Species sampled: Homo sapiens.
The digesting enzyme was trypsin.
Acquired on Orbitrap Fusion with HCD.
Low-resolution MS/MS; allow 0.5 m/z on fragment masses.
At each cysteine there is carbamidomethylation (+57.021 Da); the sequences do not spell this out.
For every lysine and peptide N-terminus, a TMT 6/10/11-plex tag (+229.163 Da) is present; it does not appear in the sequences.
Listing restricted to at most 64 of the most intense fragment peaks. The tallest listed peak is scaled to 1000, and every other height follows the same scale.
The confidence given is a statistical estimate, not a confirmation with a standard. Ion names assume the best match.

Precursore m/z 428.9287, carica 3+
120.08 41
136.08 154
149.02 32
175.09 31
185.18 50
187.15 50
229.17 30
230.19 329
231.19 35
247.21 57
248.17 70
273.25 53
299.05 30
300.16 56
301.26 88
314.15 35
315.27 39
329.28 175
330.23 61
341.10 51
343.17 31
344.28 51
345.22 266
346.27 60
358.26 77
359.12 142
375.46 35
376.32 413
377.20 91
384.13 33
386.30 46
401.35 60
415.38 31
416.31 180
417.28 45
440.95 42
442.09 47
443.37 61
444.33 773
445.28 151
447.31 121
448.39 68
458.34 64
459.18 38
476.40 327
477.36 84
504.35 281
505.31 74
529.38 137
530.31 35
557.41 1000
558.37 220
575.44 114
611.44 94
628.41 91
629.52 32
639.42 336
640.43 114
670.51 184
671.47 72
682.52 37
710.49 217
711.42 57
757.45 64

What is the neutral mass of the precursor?
Result 1283.764 Da; calc: (m/z − 1.00728) × 3.

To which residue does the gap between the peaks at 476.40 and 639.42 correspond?
Delta = 163.02; match: tyrosine (Y) (residue mass 163.06).

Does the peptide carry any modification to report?
No modification to report.

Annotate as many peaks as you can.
{"y1 +K": 376.32, "y2 +A": 447.31, "y3 +G": 504.35, "y4 +A": 575.44, "b1 +V": 329.28, "b2 +F": 476.40, "b3 +Y": 639.42, "b4 +A": 710.49, "y1-H2O": 358.26, "b2-H2O": 458.34, "a1": 301.26, "a3": 611.44, "F immonium": 120.08, "Y immonium": 136.08, "y1 iso1": 377.20, "b2 iso1": 477.36, "y3 iso1": 505.31, "b3 iso1": 640.43, "b4 iso1": 711.42}

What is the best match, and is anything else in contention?
1) VFYAAGAK: 99%